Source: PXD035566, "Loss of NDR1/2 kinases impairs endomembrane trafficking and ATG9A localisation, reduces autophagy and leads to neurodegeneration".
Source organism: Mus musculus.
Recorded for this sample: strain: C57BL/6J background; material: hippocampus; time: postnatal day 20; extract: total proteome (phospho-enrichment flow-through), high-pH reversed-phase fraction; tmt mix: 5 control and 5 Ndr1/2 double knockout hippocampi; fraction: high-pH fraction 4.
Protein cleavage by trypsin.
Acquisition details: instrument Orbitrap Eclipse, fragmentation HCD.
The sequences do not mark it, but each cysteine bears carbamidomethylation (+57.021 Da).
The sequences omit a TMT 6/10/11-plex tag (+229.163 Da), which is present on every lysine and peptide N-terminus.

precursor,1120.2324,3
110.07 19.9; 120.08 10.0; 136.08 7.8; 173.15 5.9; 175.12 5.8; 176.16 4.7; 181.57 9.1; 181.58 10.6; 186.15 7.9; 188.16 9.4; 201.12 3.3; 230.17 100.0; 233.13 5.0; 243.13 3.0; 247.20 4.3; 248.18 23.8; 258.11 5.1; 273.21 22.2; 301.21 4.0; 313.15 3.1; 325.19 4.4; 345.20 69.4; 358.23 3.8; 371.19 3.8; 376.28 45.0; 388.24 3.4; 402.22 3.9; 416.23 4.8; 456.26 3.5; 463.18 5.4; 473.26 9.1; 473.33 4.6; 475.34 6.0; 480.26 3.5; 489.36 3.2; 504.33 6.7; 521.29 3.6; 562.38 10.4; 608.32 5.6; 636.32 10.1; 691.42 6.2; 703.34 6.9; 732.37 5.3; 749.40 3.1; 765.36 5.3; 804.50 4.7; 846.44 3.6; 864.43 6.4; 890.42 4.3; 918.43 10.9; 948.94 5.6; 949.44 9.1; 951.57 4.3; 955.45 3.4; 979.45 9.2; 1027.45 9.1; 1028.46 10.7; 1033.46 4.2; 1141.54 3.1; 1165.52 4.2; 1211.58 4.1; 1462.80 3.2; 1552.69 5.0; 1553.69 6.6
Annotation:
mz,ion
376.28,y1 +K
475.34,y2 +V
562.38,y3 +S
691.42,y4 +E
804.50,y5 +L
951.57,y6 +F
1462.80,y11
345.20,b1 +N[Deamidated]
402.22,b2 +G
636.32,b4 +FS
749.40,b5 +L
864.43,b6 +D
979.45,b7 +D
1165.52,b9 +GE
948.94,b15++
521.29,a3
608.32,a4
313.15,internal PTN
456.26,internal GELR
463.18,internal PYSD
120.08,imm F
136.08,imm Y
230.17,cleaved tag
949.44,b15++ isotope
Proposed peptides:
* N[Deamidated]GFSLDDGELRPYSDPTNAQFLESVK: 99%
Modifications: deamidation on N1 | Error: -0.5 ppm | Explained intensity: 55% | Bond coverage: 14 of 25 | From protein: UBX domain-containing protein 2B (Ubxn2b, Q0KL01) | Protein positions: 151-176 | Species: Mus musculus | Residues whose order the peaks leave open: F3-S4, G8-E9, L10-D15, P16-Q20